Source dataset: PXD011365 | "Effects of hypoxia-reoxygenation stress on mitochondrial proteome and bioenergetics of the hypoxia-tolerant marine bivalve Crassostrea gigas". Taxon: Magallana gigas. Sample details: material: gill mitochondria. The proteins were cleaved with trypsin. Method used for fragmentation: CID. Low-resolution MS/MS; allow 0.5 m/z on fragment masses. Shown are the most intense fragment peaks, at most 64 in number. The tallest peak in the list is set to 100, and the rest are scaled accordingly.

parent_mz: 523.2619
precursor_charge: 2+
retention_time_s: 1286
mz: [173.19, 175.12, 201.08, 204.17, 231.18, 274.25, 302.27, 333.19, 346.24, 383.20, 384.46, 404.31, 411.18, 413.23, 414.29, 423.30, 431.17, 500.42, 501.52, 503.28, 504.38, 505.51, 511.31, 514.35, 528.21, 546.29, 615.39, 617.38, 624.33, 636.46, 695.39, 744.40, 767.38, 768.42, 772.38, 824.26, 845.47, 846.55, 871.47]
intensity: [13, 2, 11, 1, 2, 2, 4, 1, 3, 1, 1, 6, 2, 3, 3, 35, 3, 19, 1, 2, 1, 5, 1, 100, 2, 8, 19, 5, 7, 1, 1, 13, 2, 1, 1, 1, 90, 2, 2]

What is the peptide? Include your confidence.
SITEDPEVR
Match probability: 99%

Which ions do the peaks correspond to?
514.35 [precursor-H2O++] | 845.47 [y7] | 423.30 [y7++] | 500.42 [y4] | 615.39 [y5] | 744.40 [y6] | 173.19 [a2] | 201.08 [b2] | 546.29 [b5] | 302.27 [b3] | 413.23 [b4-H2O] | 431.17 [b4] | 871.47 [b8] | 528.21 [b5-H2O] | 846.55 [y7 iso1] | 772.38 [b7] | 501.52 [y4 iso1]